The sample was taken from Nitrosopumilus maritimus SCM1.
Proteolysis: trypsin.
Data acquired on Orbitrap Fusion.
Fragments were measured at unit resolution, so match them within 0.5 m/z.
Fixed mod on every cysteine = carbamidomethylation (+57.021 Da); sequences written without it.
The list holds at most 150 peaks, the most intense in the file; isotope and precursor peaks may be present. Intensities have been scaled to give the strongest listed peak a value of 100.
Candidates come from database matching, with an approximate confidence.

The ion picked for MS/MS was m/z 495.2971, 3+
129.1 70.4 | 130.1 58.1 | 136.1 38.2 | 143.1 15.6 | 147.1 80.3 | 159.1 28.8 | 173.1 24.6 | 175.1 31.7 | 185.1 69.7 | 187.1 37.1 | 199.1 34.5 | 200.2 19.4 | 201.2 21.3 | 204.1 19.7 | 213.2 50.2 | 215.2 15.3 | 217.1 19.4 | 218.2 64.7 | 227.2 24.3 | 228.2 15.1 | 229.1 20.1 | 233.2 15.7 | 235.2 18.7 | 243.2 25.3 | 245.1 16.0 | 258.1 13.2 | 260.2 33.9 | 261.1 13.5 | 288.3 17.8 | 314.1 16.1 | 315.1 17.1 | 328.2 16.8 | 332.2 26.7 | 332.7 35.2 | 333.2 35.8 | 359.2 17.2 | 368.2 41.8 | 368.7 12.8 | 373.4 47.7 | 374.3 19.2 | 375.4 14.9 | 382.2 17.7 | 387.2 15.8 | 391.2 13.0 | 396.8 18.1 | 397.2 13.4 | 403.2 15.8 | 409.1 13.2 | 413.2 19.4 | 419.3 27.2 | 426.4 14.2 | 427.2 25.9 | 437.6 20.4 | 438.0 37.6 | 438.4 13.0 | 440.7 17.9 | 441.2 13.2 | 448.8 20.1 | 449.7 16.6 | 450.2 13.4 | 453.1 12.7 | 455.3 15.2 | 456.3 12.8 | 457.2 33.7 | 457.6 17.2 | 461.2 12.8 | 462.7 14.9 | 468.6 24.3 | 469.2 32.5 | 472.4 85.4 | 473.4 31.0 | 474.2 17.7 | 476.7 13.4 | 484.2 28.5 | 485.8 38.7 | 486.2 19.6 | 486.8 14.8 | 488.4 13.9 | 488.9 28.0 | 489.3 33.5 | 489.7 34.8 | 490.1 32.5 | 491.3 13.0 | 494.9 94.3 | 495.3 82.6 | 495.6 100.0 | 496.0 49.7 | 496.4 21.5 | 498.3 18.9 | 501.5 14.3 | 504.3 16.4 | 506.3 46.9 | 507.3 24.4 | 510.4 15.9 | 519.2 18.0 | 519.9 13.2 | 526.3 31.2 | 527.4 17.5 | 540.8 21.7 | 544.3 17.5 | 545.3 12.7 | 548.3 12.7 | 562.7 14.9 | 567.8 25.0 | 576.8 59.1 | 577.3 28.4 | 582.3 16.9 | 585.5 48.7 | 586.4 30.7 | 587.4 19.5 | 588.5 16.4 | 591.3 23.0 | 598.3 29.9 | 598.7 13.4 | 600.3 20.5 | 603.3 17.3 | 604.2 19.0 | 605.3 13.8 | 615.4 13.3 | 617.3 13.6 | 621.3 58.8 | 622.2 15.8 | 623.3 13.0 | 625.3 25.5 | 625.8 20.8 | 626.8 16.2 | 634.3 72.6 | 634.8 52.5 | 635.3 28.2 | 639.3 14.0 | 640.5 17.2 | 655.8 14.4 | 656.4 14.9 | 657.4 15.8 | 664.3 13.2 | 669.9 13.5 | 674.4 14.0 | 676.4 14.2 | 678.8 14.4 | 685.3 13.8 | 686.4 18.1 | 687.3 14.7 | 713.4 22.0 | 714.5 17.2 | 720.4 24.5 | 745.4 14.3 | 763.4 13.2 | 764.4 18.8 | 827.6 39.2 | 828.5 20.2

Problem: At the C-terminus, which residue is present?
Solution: Lysine, symbol K.

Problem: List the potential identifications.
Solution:
- VLDESINQIVLIK (prob. 99%)

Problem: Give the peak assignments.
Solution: 147.1 y1, 260.2 y2, 373.4 y3, 472.4 y4, 585.5 y5, 713.4 y6, 827.6 y7, 213.2 b2, 328.2 b3, 457.2 b4, 544.3 b5, 657.4 b6, 129.1 y1-H2O, 185.1 a2, 489.7 parent-H2O 3+, 473.4 y4 M+1, 828.5 y7 M+1

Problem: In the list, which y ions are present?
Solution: y1, y2, y3, y4, y5, y6 and y7.

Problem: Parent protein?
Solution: Putative snRNP Sm-like protein (Nmar_0221, A9A2Y9), residues 9 to 21.

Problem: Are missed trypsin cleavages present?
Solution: No site was missed.